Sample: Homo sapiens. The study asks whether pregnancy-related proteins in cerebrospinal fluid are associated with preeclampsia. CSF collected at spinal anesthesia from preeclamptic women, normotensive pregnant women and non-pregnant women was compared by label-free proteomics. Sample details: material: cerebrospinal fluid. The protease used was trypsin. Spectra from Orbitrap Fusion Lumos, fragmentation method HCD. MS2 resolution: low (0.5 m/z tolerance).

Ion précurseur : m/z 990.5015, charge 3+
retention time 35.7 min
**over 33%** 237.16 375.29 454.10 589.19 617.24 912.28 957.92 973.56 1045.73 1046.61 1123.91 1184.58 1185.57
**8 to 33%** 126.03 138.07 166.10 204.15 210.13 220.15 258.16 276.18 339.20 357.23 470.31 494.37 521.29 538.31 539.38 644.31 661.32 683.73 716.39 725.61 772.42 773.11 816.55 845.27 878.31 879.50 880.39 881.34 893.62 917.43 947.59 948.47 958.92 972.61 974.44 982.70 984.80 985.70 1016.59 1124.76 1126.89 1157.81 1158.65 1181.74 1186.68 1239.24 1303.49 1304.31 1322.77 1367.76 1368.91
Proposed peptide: VHKEDDGVPVICQVEHPAVTGNLQTQR
How sure: fairly confident, 90%
Runners-up: none
Modified residues: none
Chemical formula: C126H205N39O42S
Monoisotopic mass: 2968.4825 Da
Precursor error: +0.1 ppm
Intensity explained: 34%
Bonds covered: 11 of 26
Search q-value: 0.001
Observed mass: 2968.483 Da
Residues the ladder does not order: K3-E4, G7-V8, P9-V10, I11-E15, P17-A18, G21-R27
Fragment ions: 816.55 y7 | 917.43 y8 | 1016.59 y9 | 1184.58 y11 | 661.32 y12²⁺ | 947.59 y17²⁺ | 1045.73 y19²⁺ | 1123.91 y21²⁺ | 957.92 y26³⁺ | 237.16 b2 | 494.37 b4 | 880.39 b8 | 893.62 b16²⁺ | 984.80 precursor-H2O³⁺ | 1185.57 y11 iso1